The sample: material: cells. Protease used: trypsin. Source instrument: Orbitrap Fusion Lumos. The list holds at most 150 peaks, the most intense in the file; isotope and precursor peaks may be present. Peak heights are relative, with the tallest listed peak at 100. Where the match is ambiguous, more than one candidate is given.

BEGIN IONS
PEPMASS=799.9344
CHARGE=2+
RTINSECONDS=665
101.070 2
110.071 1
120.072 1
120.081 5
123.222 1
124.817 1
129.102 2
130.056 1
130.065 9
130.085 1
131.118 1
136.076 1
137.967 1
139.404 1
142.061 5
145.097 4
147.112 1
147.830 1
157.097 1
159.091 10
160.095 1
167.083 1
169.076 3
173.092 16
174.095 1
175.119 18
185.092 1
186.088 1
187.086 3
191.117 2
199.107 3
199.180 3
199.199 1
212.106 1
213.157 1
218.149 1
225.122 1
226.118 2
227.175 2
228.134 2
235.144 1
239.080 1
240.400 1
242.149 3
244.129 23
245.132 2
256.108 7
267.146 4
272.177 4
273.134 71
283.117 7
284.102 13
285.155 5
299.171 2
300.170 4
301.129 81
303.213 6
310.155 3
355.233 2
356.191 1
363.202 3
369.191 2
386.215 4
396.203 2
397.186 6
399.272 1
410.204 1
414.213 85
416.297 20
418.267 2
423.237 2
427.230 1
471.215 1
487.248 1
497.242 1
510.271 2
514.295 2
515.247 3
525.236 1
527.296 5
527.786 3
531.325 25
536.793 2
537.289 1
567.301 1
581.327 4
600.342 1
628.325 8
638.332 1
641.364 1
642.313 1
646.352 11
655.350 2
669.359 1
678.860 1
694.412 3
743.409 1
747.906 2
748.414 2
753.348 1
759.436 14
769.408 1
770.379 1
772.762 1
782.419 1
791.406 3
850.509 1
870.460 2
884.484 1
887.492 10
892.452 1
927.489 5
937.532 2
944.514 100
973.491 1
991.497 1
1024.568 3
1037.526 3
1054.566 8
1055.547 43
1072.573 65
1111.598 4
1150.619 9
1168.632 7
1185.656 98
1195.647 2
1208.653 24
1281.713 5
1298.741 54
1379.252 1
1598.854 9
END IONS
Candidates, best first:
#1 NWLLQGQLDDIKR (99%)
Elemental formula: C71H115N21O21; Calculated mass: 1597.8576 Da; Matched intensity: 78%
Peaks accounted for:
  101.070 imm Q
  159.091 imm W
  160.095 imm W iso1
  175.119 y1
  186.088 internal QG
  199.180 internal LL-28
  227.175 internal LL
  242.149 internal LQ
  272.177 internal WL-28
  273.134 a2
  283.117 b2-18
  284.102 b2-17
  299.171 internal LQG
  300.170 internal WL
  301.129 b2
  303.213 y2
  355.233 internal LLQ
  386.215 a3
  396.203 b3-18
  397.186 b3-17
  399.272 y3-17
  414.213 b3
  416.297 y3
  427.230 internal LQGQ
  510.271 b4-17
  514.295 y4-17
  527.296 b4
  527.786 y9-18(2+)
  531.325 y4
  536.793 y9(2+)
  638.332 b5-17
  641.364 y11-17(2+)
  646.352 y5
  655.350 b5
  759.436 y6
  870.460 y7-17
  887.492 y7
  927.489 y8-17
  944.514 y8
  1054.566 y9-18
  1055.547 y9-17
  1072.573 y9
  1168.632 y10-17
  1185.656 y10
  1281.713 y11-17
  1298.741 y11
  1598.854 p